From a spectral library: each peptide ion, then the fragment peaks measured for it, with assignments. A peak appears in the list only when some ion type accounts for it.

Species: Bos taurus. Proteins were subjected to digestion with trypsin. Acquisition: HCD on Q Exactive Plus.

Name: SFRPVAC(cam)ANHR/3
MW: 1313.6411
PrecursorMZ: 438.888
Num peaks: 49
120.0808 13 imm(F)
133.0431 56 imm(C(cam))
156.5927 8 y2^2
157.1082 6 y1-H2O
158.0924 7 y1-NH3
169.1336 14 int(PV-CO)
175.1190 62 y1
196.1089 9 b3^2
197.1283 6 int(PV)
204.0801 8 int(AC(cam)-CO)
207.1128 64 a2
213.6140 8 y3^2
232.0749 6 int(AC(cam))
235.1076 10 b2
244.6342 7 b4^2
249.1322 9 y4^2
252.1089 5 int(NH)
294.1680 12 b5^2
295.1502 8 y2-NH3
312.1776 35 y2
320.6348 13 y5-NH3^2
329.1476 24 y5^2
329.6872 16 b6^2
364.6635 7 y6^2
391.2094 53 b3
409.1936 16 y3-NH3
409.7018 5 b7^2
426.2206 68 y3
433.2120 7 p-NH3^3
462.7271 8 y8^2
480.2315 17 y4-NH3
488.2618 7 b4
497.2580 100 y4
532.2651 14 y9-NH3^2
540.7778 28 y9^2
559.3353 33 a5
587.3302 70 b5
614.3102 23 y10^2
630.3723 36 a6
640.2622 20 y5-NH3
657.2885 71 y5
658.3734 80 b6
711.2976 7 y6-NH3
790.4026 7 a7
818.3972 16 b7
861.4377 6 a8
889.4323 6 b8
924.4462 6 y8
1003.4775 5 b9
Conf.: 99%

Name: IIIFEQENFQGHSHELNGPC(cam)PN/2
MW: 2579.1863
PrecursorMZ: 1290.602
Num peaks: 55
133.0431 12 imm(C(cam))
199.1804 43 a2
227.1752 90 b2
230.1135 100 y2
233.1645 10 int(IF-CO)
258.0886 31 int(PC(cam))
261.1596 14 int(IF)
269.1244 8 int(NGP)
277.1183 12 int(FE)
315.1118 53 int(GPC(cam))
340.2592 39 b3
374.2434 9 int(IIF)
390.1440 18 y3
390.2021 19 int(IFE)
405.1768 10 int(FEQ)
429.1546 16 int(NGPC(cam))
459.3326 7 a4
487.1971 29 y4
487.3257 10 b4
503.2863 17 int(IIFE)
518.2624 8 int(IFEQ)
527.1926 9 y5-NH3
544.2182 44 y5
616.3714 11 b5
658.2610 23 y6
744.4339 7 b6
771.3457 12 y7
873.4730 11 b7
1018.9935 7 b17^2
1037.4484 8 y9
1047.5042 8 b18^2
1107.4485 8 y10-NH3
1112.4639 8 y19-NH3^2
1124.4799 13 y10
1134.5834 11 b9
1167.5385 8 b20-NH3^2
1169.0104 8 y20-NH3^2
1176.0498 11 b20^2
1177.5178 9 y20^2
1261.5363 9 y11
1282.0964 29 p-NH3^2
1301.5358 12 y12-NH3
1318.5596 25 y12
1429.5863 14 y13-NH3
1456.7249 10 b12
1593.6902 9 y14
1680.8121 9 b14
1690.7017 10 y15-NH3
1707.7294 13 y15
1809.8595 17 b15
1836.7802 9 y16
1922.9451 18 b16
1947.8180 9 y17-NH3
2036.9958 25 b17
2093.9866 12 b18
Conf.: 99%

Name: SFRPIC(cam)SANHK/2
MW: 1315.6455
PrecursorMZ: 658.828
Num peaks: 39
129.1024 28 y1-H2O
130.0865 14 y1-NH3
147.1129 21 y1
207.1128 18 a2
224.1154 4 int(NH-CO)
235.1078 8 b2
252.1093 7 int(NH)
266.1613 23 y2-H2O
284.1718 29 y2
363.2161 4 a3
374.1790 4 b3-NH3
381.1894 4 b6^2
391.2090 33 b3
398.2139 8 y3
533.2681 3 y9-NH3^2
556.2836 4 y5
573.3542 5 a5
576.7723 7 b10-H2O^2
577.2692 7 b10-NH3^2
585.7767 22 b10^2
586.2733 25 b10^2 13C
601.3470 7 b5
649.8258 41 p-H2O^2
650.3199 100 p-NH3^2
699.2858 3 y6-NH3
716.3159 5 y6
761.3785 4 b6
820.4109 3 a7
848.4132 5 b7
891.4470 12 a8
908.4481 3 y8-H2O
909.4246 8 y8-NH3
919.4451 17 b8
926.4521 18 y8
1005.4960 18 a9
1033.4885 88 b9
1142.5527 6 a10
1153.5258 6 b10-NH3
1170.5488 14 b10
Conf.: 99%